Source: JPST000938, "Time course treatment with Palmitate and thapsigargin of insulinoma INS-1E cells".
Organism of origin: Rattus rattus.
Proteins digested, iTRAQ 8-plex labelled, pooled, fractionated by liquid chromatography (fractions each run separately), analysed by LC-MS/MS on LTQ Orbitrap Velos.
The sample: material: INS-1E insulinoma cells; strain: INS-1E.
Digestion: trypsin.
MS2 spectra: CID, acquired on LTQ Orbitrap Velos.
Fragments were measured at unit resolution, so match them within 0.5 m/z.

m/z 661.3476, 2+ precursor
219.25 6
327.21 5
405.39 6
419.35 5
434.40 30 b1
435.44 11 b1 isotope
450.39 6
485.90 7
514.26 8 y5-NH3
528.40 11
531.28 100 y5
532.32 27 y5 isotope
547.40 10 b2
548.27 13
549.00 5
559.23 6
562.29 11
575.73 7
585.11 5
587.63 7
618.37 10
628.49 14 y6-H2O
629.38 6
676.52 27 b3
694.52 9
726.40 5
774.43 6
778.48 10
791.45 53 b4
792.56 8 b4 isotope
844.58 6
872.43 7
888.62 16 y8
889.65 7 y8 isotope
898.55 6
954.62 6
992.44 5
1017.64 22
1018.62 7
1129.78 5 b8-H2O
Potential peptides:
  [+304.2054]-ELEDGGLER | almost certain, 98%
Formula: C48[13C]7H92N15[15N]O21 | Theoretical neutral mass: 1320.6828 Da | Precursor mass error: -1.6 ppm | Explained intensity: 61% | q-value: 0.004 | Neutral mass: 1320.681 Da | Order not fixed by the main ion series: G5-R9